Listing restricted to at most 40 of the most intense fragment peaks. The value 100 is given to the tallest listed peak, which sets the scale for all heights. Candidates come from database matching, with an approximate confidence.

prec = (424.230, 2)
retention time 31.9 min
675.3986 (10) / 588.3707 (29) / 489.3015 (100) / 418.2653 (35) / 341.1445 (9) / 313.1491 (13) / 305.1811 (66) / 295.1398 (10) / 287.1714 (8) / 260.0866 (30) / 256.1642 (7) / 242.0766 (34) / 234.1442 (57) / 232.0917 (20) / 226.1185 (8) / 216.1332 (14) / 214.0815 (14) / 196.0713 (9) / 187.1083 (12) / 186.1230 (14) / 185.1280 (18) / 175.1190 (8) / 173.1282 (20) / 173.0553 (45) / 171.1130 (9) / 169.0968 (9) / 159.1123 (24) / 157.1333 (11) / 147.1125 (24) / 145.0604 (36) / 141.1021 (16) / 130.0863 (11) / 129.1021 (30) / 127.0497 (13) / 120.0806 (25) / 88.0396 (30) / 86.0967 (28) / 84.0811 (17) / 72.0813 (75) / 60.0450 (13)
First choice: DGSVAIASK, almost certain, 99%
Matched intensity: 84%
Backbone bonds with an ion: 7 of 8
Source protein: Succinyl-CoA:3-ketoacid coenzyme A transferase 1, mitochondrial (Oxct1, Q9D0K2)
Protein positions: 177-185
Precursor neutral mass: 846.445 Da
Identified fragments:
  147.1125 y1
  234.1442 y2
  305.1811 y3
  418.2653 y4
  489.3015 y5
  588.3707 y6
  675.3986 y7
  173.0553 b2
  260.0866 b3
  129.1021 y1-H2O
  130.0863 y1-NH3
  216.1332 y2-H2O
  287.1714 y3-H2O
  242.0766 b3-H2O
  341.1445 b4-H2O
  88.0396 a1
  145.0604 a2
  232.0917 a3
  157.1333 AI-CO internal
  159.1123 SV-CO internal
  169.0968 SV-H2O internal
  171.1130 VA internal
  185.1280 AI internal
  187.1083 SV internal
  256.1642 AIA internal
  60.0450 imm S
  72.0813 imm V
  84.0811 imm K-NH3
  86.0967 imm L/I

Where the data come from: Origin (species): Mus musculus. The sample: genotype: wild type. Proteins were digested with trypsin. Data were collected with HCD fragmentation on Q Exactive Plus.